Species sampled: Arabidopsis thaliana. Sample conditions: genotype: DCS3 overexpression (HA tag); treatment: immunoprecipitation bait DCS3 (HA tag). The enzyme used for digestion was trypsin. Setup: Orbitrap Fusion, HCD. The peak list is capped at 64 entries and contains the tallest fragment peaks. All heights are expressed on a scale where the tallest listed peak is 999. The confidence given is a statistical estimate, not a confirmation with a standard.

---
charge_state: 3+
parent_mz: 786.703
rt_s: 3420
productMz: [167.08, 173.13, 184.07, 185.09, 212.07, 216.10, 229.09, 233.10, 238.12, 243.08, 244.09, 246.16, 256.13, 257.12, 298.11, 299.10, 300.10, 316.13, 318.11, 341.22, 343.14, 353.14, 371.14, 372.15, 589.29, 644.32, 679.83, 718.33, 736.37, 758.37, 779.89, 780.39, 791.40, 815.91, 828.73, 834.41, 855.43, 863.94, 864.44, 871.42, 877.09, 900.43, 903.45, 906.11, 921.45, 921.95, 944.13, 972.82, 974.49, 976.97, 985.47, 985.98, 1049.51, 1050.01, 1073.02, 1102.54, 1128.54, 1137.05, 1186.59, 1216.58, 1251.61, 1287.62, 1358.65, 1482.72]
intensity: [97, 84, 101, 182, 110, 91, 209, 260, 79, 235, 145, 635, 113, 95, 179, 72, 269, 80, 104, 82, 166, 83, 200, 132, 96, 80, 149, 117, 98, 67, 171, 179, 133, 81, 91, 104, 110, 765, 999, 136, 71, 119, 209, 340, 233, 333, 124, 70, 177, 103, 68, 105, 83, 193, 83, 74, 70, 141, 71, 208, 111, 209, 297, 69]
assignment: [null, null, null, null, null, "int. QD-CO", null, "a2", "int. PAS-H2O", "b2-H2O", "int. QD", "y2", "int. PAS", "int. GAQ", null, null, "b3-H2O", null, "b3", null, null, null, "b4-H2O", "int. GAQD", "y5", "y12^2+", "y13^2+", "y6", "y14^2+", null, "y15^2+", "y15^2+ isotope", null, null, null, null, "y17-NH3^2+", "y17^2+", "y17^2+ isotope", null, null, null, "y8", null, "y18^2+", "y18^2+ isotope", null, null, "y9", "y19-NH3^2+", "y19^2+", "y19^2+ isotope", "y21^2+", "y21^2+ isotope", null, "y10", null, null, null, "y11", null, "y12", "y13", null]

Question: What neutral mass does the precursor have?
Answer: Multiplying (m/z − 1.00728) by 3 gives a neutral mass of 2357.087 Da.

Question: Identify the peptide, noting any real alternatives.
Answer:
1) EMGAQDPASIAANQAGKEEVDAR, near certain

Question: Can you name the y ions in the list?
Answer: y2, y5, y6, y8, y9, y10, y11, y12, y13, y14, y15, y17, y18, y19 and y21.